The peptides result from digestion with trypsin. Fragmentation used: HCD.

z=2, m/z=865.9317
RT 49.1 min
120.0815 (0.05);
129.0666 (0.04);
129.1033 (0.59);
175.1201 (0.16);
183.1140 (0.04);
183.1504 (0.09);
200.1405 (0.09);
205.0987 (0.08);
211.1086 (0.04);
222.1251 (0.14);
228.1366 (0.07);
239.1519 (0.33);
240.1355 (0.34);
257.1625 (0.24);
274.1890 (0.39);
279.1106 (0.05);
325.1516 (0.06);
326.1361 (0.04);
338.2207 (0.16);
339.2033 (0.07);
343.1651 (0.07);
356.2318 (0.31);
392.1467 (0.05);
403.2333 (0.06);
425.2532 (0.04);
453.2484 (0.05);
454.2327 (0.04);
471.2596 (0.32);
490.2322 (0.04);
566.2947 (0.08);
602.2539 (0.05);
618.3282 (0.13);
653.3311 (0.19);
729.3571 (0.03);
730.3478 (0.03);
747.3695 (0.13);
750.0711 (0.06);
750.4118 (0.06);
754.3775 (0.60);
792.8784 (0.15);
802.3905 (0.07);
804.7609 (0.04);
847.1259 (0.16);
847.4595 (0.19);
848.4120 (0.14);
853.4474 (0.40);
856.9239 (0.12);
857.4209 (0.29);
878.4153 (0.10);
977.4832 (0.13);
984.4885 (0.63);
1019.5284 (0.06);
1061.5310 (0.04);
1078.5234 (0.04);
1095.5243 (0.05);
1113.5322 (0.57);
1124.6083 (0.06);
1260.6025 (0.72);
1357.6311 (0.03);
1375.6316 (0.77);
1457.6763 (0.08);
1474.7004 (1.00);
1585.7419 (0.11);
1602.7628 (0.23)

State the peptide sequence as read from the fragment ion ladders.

The precursor, m/z 865.9317 with charge state 2+, has neutral mass 1729.849 Da.

Here is the y series, read from the C-terminus and starting from water plus a proton (19.018):
y1 175.1201: +156.1023 = R
y2 274.1890: +99.0689 = V
y3 403.2333: +129.0443 = E
y4 566.2947: +163.0614 = Y
y5 653.3311: +87.0364 = S
y6 754.3775: +101.0464 = T
y7 853.4474: +99.0699 = V
y8 984.4885: +131.0411 = M
y9 1113.5322: +129.0437 = E
y10 1260.6025: +147.0703 = F
y11 1375.6316: +115.0291 = D
y12 1474.7004: +99.0688 = V
y13 1602.7628: +128.0624 = Q
Step from the last y ion to MH+: 128.09 = K

Series: b; read from: N-terminus; start: a proton (1.007):
b2 257.1625: +256.1552 = maybe K + Q; order not shown
b3 356.2318: +99.0693 = V
b4 471.2596: +115.0278 = D
b5 618.3282: +147.0686 = F
b6 747.3695: +129.0413 = E
b7 878.4153: +131.0458 = M
b8 977.4832: +99.0679 = V
b9 1078.5234: +101.0402 = T
b? 1457.6763: +379.1529 = residues left unassigned
What is left from the last b ion to MH+ less water: 255.17 = maybe R + V; order not shown

The matching sequence is KQVDFEMVTSYEVR, which has a calculated mass of 1729.835 Da.

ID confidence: 99%
Peak labels:
| m/z | ion |
|---|---|
| 175.1201 | y1 |
| 274.1890 | y2 |
| 403.2333 | y3 |
| 566.2947 | y4 |
| 653.3311 | y5 |
| 754.3775 | y6 |
| 853.4474 | y7 |
| 984.4885 | y8 |
| 1113.5322 | y9 |
| 1260.6025 | y10 |
| 1375.6316 | y11 |
| 1474.7004 | y12 |
| 1602.7628 | y13 |
| 257.1625 | b2 |
| 356.2318 | b3 |
| 471.2596 | b4 |
| 618.3282 | b5 |
| 747.3695 | b6 |
| 878.4153 | b7 |
| 977.4832 | b8 |
| 1078.5234 | b9 |
| 1457.6763 | b12 |
| 1095.5243 | y9-H2O |
| 1357.6311 | y11-H2O |
| 1585.7419 | y13-NH3 |
| 792.8784 | y13-H2O 2+ |
| 239.1519 | b2-H2O |
| 240.1355 | b2-NH3 |
| 338.2207 | b3-H2O |
| 339.2033 | b3-NH3 |
| 453.2484 | b4-H2O |
| 454.2327 | b4-NH3 |
| 729.3571 | b6-H2O |
| 730.3478 | b6-NH3 |
| 856.9239 | p-H2O 2+ |
| 857.4209 | p-NH3 2+ |
| 200.1405 | internal-QV-CO |
| 228.1366 | internal-QV |
| 343.1651 | internal-QVD |
| 392.1467 | internal-DFE |
| 490.2322 | internal-QVDF |
| 120.0815 | imm. F |